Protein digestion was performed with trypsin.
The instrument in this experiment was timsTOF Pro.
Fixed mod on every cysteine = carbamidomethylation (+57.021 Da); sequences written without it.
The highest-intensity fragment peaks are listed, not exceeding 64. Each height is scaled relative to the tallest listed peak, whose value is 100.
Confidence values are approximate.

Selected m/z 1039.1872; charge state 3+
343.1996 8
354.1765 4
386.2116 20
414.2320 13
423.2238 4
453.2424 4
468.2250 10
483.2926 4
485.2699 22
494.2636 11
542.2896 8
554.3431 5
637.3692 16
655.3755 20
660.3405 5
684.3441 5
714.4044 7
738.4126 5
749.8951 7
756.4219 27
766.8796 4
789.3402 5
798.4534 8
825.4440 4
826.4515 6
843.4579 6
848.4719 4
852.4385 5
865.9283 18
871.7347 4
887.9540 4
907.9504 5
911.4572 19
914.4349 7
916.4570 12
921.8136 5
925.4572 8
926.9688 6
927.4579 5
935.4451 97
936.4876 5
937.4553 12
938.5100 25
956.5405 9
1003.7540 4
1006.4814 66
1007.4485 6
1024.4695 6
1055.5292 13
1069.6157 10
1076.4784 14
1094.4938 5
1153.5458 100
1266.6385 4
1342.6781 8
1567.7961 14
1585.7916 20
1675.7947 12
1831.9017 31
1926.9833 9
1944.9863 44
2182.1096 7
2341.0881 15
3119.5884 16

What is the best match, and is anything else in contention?
* TAVAAAGLTSLLENEGSYTIFAPTNEAFEK 99%

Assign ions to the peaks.
343.1996 = b4, 414.2320 = b5, 423.2238 = y3, 468.2250 = y8++, 485.2699 = b6, 494.2636 = y4, 542.2896 = b7, 637.3692 = b8-H2O, 655.3755 = b8, 684.3441 = y12++, 738.4126 = b9-H2O, 756.4219 = b9, 825.4440 = b10-H2O, 843.4579 = b10, 935.4451 = y8, 956.5405 = b11, 1006.4814 = y9, 1069.6157 = b12, 1153.5458 = y10, 1266.6385 = y11, 1342.6781 = y25-H2O++, 1567.7961 = b17-H2O, 1585.7916 = b17, 1831.9017 = b19-H2O, 1944.9863 = b20-H2O

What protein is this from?
Transforming growth factor-beta-induced protein ig-h3 (LOC113114251, A0A6P6QU09, Carassius auratus), residues 251 to 280 (other genes whose proteins hold it: 31).

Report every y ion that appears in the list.
y3, y4, y8, y9, y10, y11 and y12.

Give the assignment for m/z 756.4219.
The peak at m/z 756.4219 is b9: the first 9 residues (TAVAAAGLT), charge 1+.